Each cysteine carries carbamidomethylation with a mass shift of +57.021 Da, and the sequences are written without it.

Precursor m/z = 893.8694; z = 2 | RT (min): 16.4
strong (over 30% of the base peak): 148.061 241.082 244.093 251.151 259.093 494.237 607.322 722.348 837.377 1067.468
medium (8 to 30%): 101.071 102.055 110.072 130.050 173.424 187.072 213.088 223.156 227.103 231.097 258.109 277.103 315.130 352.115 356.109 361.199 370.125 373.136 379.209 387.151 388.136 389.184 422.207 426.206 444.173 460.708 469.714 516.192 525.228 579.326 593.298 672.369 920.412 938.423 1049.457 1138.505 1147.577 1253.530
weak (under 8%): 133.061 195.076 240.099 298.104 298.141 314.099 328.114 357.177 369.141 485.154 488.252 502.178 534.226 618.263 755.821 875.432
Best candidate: HLQDIDDTEADQEEE (confidence 99%)
Modified residues: none; Calculated monoisotopic mass: 1785.7177 Da; Mass error: +3.7 ppm; Share of listed intensity explained: 76%; Cleavages seen: 12 of 14; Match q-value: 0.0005; Peptide ends: one end was not made by the enzyme; Residues whose order the peaks leave open: H1-L2, Q12-E13
Peak identities: immonium Q (101.07); immonium E (102.06); immonium H (110.07); y1-H2O (130.05); y1 (148.06); int. AD (187.07); int. TE-H2O (213.09); a2 (223.16); int. TE (231.10); int. QE-H2O (240.10); int. QD (244.09); b2 (251.15); int. QE (258.11); y2-H2O (259.09); y2 (277.10); int. ADQ (315.13); int. LQD (357.18); b3-H2O (361.20); int. QEE-H2O (369.14); int. DQE (373.14); b3 (379.21); int. QEE (387.15); y3-H2O (388.14); int. EADQ (444.17); b8-H2O^2 (460.71); b8^2 (469.71); b4 (494.24); int. DQEE (502.18); y4-H2O (516.19); b9-H2O^2 (525.23); a5 (579.33); b5 (607.32); b11-H2O^2 (618.26); b6 (722.35); b13^2 (755.82); b7 (837.38); b8-H2O (920.41); b8 (938.42); b9-H2O (1049.46); b9 (1067.47); b10 (1138.51); b11 (1253.53)

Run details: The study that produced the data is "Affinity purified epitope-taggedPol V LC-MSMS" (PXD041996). In terms of species, the sample is from Arabidopsis thaliana. Recorded for this sample: strain: T87 cell line; material: cultured cells; genotype: stably expressing 3xFLAG-10xHis-NRPE1 and GFP; extract: anti-FLAG affinity purified Pol V complex; medium: JPL3 medium. Digestion was done with trypsin. MS/MS on Q Exactive, fragmentation by HCD.